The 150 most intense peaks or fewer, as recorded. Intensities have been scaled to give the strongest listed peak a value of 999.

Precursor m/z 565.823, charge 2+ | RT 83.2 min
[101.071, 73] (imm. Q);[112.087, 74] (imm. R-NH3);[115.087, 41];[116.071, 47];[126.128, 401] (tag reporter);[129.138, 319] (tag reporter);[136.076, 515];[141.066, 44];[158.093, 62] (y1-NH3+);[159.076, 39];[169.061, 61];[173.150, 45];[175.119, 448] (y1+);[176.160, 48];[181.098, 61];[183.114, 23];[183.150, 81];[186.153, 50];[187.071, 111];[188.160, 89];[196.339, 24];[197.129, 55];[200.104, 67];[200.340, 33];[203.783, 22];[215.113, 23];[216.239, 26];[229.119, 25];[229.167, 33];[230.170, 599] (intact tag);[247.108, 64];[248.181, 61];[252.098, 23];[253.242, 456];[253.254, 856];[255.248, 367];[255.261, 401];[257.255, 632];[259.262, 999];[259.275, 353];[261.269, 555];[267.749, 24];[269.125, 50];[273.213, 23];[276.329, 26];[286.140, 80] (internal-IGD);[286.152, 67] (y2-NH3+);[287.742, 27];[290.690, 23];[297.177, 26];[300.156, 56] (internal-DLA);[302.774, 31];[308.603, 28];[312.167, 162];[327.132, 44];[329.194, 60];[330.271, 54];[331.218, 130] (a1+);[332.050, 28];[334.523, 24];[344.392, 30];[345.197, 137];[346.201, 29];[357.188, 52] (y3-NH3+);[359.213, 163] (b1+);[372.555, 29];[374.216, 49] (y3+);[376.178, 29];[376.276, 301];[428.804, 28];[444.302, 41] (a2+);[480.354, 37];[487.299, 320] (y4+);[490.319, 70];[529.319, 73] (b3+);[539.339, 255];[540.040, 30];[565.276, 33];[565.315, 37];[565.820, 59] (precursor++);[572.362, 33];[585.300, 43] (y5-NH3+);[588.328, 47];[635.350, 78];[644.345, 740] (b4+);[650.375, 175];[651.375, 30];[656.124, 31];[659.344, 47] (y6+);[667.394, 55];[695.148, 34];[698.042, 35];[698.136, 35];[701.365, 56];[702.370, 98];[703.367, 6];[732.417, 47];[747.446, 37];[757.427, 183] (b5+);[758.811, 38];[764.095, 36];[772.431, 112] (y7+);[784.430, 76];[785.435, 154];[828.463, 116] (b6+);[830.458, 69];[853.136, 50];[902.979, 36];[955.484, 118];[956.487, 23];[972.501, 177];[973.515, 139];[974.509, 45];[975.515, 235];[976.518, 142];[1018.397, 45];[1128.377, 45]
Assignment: [+229.1629]-EIGDLAQR
Conf.: confident, 99%
Not ruled out: none in contention
Modified residues: a TMT 6/10/11-plex tag on the N-terminus
Monoisotopic mass: 1129.6294 Da
Matched intensity: 30%
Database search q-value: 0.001
Observed mass: 1129.631 Da

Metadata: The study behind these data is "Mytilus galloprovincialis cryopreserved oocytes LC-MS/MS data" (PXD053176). The specimen is from Mytilus galloprovincialis. Conditions of this sample: material: oocytes; multiplexed conditions: seawater control, DMSO 1.5 M, ethylene glycol 1.5 M, each cryoprotectant with flash freezing or monitored slow freezing; fraction: 2. Proteolysis: trypsin. The peptides were measured on LTQ Orbitrap Elite.